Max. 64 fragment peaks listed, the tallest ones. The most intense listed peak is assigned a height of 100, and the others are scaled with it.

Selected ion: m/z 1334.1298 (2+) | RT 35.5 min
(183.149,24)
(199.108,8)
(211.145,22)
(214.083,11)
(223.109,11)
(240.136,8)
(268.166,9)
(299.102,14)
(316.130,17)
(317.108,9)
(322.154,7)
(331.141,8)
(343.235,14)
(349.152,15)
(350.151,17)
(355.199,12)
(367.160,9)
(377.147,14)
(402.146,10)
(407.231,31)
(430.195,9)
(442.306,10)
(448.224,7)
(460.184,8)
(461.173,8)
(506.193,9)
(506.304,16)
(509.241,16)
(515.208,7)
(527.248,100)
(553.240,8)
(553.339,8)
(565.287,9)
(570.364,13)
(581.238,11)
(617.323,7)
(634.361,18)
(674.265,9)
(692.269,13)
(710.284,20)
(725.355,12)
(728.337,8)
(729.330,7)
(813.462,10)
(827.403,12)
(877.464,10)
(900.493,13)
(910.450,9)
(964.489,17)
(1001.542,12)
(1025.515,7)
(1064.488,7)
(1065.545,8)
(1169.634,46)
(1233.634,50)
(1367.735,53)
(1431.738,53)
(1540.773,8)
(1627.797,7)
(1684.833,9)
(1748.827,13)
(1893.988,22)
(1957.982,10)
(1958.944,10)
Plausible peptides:
  GSSYWEPLGSGDPTPATSGWQVM(+15.99)IK (prob. 0.90)
Modified residues: oxidation on M23
Elemental formula: C119H175N29O39S
Theoretical neutral mass: 2666.2323 Da
Error: +4.8 ppm
Share of listed intensity explained: 63%
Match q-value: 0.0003
From protein: Plastocyanin-like domain-containing protein (NITMOv2_3660, A0A0K2GHG0)
Position in protein: 304-328
Taxon: Nitrospira moscoviensis
Precursor neutral mass: 2666.245 Da
Order taken from the database: G1-W5, P7-D12, P13-T14, P15-A16, G19-W20, M23-K25
Annotated peaks:
internal-PLGSGD 527.25
y13-CH4SO 1367.74
y13 1431.74
y11 1233.63
y11-CH4SO 1169.63
y3 407.23
y19-CH4SO 1893.99
b6 710.28
y5 634.36
y8 964.49
y4 506.30
b4-H2O 377.15
y3-CH4SO 343.24
y5-CH4SO 570.36
y8-CH4SO 900.49
b6-H2O 692.27
internal-PLGS 355.20
y9-CH4SO 1001.54
b5 581.24
b3-H2O 214.08
y7-CH4SO 813.46
y4-CH4SO 442.31
y7 877.46
y19 1957.98
internal-PLG 268.17
internal-GSGD 317.11
y9 1065.55
a5 553.24
internal-SGW 331.14

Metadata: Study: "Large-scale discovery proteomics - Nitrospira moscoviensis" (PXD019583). The origin of the sample is Nitrospira moscoviensis. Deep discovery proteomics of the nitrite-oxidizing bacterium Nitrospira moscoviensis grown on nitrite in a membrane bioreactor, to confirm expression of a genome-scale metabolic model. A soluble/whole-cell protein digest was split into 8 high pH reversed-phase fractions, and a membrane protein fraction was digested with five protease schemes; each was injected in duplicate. Sample details: strain: M-1; genome: NZ_CP011801.1; material: cells; medium: NOB mineral salts medium with nitrite; setting: membrane bioreactor, steady state; extract: membrane protein fraction (DDM solubilised). The protease used was trypsin. Recorded on Q Exactive.